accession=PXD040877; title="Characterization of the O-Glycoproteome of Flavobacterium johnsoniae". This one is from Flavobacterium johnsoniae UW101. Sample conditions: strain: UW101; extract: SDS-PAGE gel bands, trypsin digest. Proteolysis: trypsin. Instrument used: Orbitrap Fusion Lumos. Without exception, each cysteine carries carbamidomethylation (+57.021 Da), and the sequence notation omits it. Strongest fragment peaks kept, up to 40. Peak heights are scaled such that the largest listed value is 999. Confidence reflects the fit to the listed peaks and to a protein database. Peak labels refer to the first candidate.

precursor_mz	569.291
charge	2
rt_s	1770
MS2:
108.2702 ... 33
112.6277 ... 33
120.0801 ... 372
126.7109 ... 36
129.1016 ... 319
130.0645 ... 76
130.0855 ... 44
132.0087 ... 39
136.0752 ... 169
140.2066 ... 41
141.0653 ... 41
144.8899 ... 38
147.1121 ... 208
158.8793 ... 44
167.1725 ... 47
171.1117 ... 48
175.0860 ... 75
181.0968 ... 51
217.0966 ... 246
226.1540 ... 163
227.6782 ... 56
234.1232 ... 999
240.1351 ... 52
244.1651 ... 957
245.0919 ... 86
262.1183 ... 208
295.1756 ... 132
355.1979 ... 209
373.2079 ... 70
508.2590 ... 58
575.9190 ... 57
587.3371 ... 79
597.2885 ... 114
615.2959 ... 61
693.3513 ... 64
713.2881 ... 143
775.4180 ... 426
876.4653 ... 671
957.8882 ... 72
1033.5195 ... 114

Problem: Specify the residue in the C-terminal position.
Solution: K, that is, lysine.

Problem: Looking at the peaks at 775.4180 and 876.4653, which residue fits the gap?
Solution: The gap comes to 101.0473. The residue that fits is threonine (T), residue mass 101.0477.

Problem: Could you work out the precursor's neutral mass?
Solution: 1136.567 Da; that is (m/z − 1.00728) times 2.

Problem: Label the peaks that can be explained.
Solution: 147.1121 = y1 +K, 244.1651 = y2 +P, 373.2079 = y3 +E, 587.3371 = y5 +TL, 775.4180 = y7 +ST, 876.4653 = y8 +T, 262.1183 = b2 +NF, 129.1016 = y1-H2O, 130.0855 = y1-NH3, 226.1540 = y2-H2O, 355.1979 = y3-H2O, 245.0919 = b2-NH3, 234.1232 = a2, 120.0801 = imm(F)

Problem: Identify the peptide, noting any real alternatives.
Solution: NFTSTTLEPK - almost certain, 99%

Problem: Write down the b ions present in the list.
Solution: b2.